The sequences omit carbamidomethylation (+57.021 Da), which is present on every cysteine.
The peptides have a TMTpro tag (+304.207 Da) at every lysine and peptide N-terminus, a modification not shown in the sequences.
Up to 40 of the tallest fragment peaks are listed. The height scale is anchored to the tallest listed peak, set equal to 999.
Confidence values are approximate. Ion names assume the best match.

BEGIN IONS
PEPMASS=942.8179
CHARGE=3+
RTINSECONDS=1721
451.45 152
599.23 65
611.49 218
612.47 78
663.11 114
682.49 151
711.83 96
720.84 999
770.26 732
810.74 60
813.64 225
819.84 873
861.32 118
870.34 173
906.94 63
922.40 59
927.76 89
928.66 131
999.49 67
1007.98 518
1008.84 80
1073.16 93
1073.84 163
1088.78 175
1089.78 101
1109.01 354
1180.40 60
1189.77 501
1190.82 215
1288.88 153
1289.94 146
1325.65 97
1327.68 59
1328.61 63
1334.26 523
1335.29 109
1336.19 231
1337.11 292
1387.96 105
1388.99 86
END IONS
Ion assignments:
451.45 y1
599.23 b6++
611.49 y2
612.47 y2 13C
663.11 b7++
682.49 y3
711.83 b8-H2O++
720.84 b8++
770.26 b9++
810.74 b10-H2O++
813.64 y4
819.84 b10++
861.32 b11-H2O++
870.34 b11++
928.66 y5
1007.98 b13++
1073.16 b14++
1088.78 y6
1089.78 y6 13C
1109.01 b15++
1189.77 y7
1190.82 y7 13C
1288.88 y8
1289.94 y8 13C
1387.96 y9
1388.99 y9 13C
Candidate sequences: {"KGSSNNQDVVTCDMACK": 0.99}
Modifications: only the fixed ones
Elemental formula: C97[13C]21H199N27[15N]6O39S3
Calculated mass: 2825.4292 Da
Error: +1.0 ppm
Cleavages seen: 11 of 16
Protein match: Transmembrane protein 214 (TMEM214, Q6NUQ4)
Species: Homo sapiens
Observed mass: 2825.432 Da

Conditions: Derived from Homo sapiens. Sample conditions: strain: Ramos; material: cells. The digestion used trypsin. The technique used to fragment the peptides was CID. Low-resolution MS/MS; allow 0.5 m/z on fragment masses.